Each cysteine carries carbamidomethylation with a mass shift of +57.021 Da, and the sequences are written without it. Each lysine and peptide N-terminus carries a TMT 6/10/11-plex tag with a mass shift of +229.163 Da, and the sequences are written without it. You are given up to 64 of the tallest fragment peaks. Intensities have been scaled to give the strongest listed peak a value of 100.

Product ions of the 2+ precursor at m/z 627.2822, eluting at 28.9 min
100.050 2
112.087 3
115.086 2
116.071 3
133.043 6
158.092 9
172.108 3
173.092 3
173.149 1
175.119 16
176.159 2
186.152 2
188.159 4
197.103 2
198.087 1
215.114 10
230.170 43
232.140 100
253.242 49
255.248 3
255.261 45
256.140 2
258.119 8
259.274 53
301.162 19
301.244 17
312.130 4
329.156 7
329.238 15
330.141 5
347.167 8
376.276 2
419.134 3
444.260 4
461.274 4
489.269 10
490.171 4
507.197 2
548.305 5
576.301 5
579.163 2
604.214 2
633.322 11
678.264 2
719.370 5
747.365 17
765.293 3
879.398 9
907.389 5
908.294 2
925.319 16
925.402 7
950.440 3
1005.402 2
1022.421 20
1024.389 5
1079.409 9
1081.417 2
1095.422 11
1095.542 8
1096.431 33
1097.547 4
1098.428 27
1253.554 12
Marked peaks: 175.119 (y1 +R) | 232.140 (y2 +G) | 347.167 (y3 +N[Deamidated]) | 507.197 (y4 +C) | 678.264 (y6 +GN) | 765.293 (y7 +S) | 925.319 (y8 +C) | 329.238 (b1 +V) | 489.269 (b2 +C) | 576.301 (b3 +S) | 633.322 (b4 +G) | 747.365 (b5 +N) | 907.389 (b6 +C) | 1022.421 (b7 +N[Deamidated]) | 158.092 (y1-NH3) | 215.114 (y2-NH3) | 329.156 (y3-H2O) | 330.141 (y3-NH3) | 490.171 (y4-NH3) | 604.214 (y5-NH3) | 908.294 (y8-NH3) | 1005.402 (b7-NH3) | 301.244 (a1) | 461.274 (a2) | 548.305 (a3) | 719.370 (a5) | 879.398 (a6) | 1253.554 (p) | 419.134 (int(CSGN)) | 112.087 (imm. R-NH3) | 133.043 (imm. C(cam)) | 230.170 (whole tag)
Peptide: VCSGNCN[Deamidated]GR
Est. probability: 0.99
Mods: deamidation on N7; Chemical formula: C44[13C]4H81N16[15N]O18S2; Calculated mass: 1252.5491 Da; Error: +0.6 ppm; Bonds covered: 8 of 8; Residues whose order the peaks leave open: none

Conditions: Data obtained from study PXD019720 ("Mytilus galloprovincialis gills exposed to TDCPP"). Organism: Mytilus galloprovincialis. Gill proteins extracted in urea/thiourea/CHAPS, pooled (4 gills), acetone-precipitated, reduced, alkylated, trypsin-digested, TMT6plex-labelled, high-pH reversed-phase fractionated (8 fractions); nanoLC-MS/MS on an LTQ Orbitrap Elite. Recorded for this sample: run type: fraction series; material: gills; mixed conditions: control, solvent control (acetone) and TDCPP 10 µg/L at 7 and 28 days; extract: high pH reversed-phase peptide fraction; fraction: fraction 1. Digestion protease: trypsin. Instrument used: LTQ Orbitrap Elite.